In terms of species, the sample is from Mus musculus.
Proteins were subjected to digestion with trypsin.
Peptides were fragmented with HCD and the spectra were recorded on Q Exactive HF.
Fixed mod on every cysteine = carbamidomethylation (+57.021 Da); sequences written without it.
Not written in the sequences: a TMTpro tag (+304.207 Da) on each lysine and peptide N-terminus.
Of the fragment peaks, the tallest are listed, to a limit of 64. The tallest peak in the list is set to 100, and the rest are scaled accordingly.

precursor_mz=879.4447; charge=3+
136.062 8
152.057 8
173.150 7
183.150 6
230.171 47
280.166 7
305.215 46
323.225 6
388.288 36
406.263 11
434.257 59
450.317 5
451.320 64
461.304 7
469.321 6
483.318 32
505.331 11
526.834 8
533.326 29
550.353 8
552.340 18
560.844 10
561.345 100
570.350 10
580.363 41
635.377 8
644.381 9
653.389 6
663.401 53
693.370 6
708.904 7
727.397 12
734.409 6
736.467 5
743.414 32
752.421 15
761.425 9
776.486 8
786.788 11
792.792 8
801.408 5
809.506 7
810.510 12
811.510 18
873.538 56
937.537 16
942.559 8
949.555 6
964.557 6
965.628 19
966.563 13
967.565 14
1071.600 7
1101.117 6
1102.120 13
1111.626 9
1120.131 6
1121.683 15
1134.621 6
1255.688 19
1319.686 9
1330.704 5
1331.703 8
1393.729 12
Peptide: EVKSS[Phospho]PSES[Phospho]PLM[Oxidation]EK 70%; alternatively EVKSS[Phospho]PS[Phospho]ESPLM[Oxidation]EK 25%
Protein's organism: Mus musculus
Precursor neutral mass: 2635.312 Da
Assignments (first sequence): y1 451.32, y2 580.36, y3 727.40, y5 937.54, b1 434.26, b2 533.33, b3 965.63, b3++ 483.32, b4++ 526.83, y3-CH4SO 663.40, y4-CH4SO 776.49, y5-CH4SO 873.54, y9-H3PO4 1319.69, b5-H3PO4 1121.68, b5-H3PO4++ 561.35, b7-H3PO4++ 653.39, b7-H2O++ 693.37, b9-H3PO4++ 801.41, a1 406.26, a2 505.33, tag ion 305.22